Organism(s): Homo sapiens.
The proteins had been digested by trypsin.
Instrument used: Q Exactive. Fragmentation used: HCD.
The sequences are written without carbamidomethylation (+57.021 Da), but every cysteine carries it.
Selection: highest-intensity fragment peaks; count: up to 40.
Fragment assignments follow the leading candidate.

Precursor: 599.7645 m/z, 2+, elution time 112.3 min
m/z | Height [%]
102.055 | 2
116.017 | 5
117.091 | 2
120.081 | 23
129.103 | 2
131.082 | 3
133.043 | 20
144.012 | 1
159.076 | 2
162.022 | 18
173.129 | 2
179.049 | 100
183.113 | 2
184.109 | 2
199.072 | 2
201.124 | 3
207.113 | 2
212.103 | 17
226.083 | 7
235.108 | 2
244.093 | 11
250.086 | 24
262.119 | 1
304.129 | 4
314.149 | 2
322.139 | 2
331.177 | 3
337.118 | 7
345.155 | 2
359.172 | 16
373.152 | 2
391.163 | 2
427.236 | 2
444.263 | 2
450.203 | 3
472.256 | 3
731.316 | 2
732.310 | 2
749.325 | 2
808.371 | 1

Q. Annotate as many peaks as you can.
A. 179.049: y(1) +C; 250.086: y(2) +A; 337.118: y(3) +S; 450.203: y(4) +L; 808.371: y(7) +PNF; 244.093: b(2) +EN; 391.163: b(3) +F; 749.325: b(6) +PNF; 226.083: b(2)-18; 373.152: b(3)-18; 731.316: b(6)-18; 102.055: a(1); 131.082: internal-SA-28; 159.076: internal-SA; 173.129: internal-LS-28; 183.113: internal-LS-18; 184.109: internal-PN-28; 201.124: internal-LS; 212.103: internal-PN; 262.119: internal-NF; 359.172: internal-NFP; 472.256: internal-PNFL; 120.081: F immonium; 133.043: C(cam) immonium

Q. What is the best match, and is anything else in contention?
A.
#1 ENFPNFLSAC 0.99